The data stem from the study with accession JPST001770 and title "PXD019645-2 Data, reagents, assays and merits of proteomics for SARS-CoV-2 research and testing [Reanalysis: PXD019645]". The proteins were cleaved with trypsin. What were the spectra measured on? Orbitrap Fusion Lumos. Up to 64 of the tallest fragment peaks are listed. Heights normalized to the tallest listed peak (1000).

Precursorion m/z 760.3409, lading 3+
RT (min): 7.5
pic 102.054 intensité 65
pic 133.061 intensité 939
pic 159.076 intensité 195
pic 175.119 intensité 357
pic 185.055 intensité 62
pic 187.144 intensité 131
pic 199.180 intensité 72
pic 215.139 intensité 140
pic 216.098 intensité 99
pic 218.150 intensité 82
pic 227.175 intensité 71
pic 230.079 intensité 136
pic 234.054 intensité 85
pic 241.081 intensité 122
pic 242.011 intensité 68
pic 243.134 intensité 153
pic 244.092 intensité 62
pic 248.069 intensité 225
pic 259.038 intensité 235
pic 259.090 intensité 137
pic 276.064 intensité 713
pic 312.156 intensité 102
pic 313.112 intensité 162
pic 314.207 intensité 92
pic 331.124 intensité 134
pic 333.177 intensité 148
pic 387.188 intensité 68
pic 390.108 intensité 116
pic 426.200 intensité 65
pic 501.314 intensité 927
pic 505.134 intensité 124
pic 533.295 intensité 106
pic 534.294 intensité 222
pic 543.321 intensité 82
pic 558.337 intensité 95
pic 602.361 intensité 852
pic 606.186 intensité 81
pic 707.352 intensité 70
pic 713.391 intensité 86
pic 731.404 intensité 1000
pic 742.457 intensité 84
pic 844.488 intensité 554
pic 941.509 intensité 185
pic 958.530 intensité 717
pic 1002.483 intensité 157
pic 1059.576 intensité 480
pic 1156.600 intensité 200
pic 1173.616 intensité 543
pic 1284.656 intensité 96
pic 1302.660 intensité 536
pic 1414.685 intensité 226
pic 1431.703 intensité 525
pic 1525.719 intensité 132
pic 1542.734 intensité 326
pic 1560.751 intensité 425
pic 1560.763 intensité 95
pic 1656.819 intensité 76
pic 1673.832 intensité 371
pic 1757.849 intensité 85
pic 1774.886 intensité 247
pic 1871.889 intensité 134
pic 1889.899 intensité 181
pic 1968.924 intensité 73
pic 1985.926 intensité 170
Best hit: DC(+57.02)NDTLEEENTNLETPTKR (0.99)
Mods: carbamidomethylation on C2
Chemical formula: C90H147N27O40S
Theoretical neutral mass: 2278.0019 Da
Precursor mass error: -0.5 ppm
Explained intensity: 79%
Bonds covered: 15 of 18
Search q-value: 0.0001
Neutral mass: 2278.001 Da
Residues the ladder does not order: D1-C2, P16-K18
Peak labels: y1 (175.119), y4 (501.314), y5 (602.361), y6 (731.404), y7 (844.488), y8 (958.530), y9 (1059.576), y10 (1173.616), y11 (1302.660), y12 (1431.703), y13 (1560.751), y14 (1673.832), y15 (1774.886), y16 (1889.899), y17^2+ (1002.483), b2 (276.064), b3 (390.108), b4 (505.134), b5 (606.186), y6-H2O (713.391), y8-NH3 (941.509), y10-NH3 (1156.600), y11-H2O (1284.656), y12-NH3 (1414.685), y12-H2O^2+ (707.352), y13-H2O (1542.734), y14-NH3 (1656.819), y15-NH3 (1757.849), y16-H2O (1871.889), y17-H2O (1985.926), a2 (248.069), internal TL-CO (187.144), internal TL (215.139), internal NT (216.098), internal ND (230.079), internal EE-H2O (241.081), internal LE (243.134), internal EN (244.092), internal EE (259.090), internal NDT-H2O (313.112), internal NDT (331.124), immonium E (102.054)